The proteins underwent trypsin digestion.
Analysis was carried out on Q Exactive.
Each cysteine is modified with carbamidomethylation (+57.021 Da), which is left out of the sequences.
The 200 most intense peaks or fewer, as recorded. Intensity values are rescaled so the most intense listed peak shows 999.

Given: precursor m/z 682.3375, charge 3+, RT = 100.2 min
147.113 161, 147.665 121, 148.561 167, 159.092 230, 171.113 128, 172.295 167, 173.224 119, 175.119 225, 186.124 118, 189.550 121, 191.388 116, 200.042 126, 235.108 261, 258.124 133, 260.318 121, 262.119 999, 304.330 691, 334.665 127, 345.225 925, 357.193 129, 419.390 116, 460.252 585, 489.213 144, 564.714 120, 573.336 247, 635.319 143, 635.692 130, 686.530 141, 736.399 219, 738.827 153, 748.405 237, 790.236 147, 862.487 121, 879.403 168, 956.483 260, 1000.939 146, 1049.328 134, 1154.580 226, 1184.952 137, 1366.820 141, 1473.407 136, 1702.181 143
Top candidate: FNVWALCPTGYYLN(deam)GLR
Estimated confidence: confident, 99%
Precursor mass error: +1.5 ppm
Backbone bonds with an ion: 8 of 16
Neutral mass: 2043.991 Da
Order not shown by the fragments: F1-N2, V3-C7, P8-T9, G10-Y11, G15-L16
Interpreted peaks:
175.119  y1
345.225  y3
460.252  y4
573.336  y5
736.399  y6
956.483  y8
1154.580  y10
262.119  b2
171.113  internal GL
258.124  internal WA
357.193  internal VWA
159.092  immonium W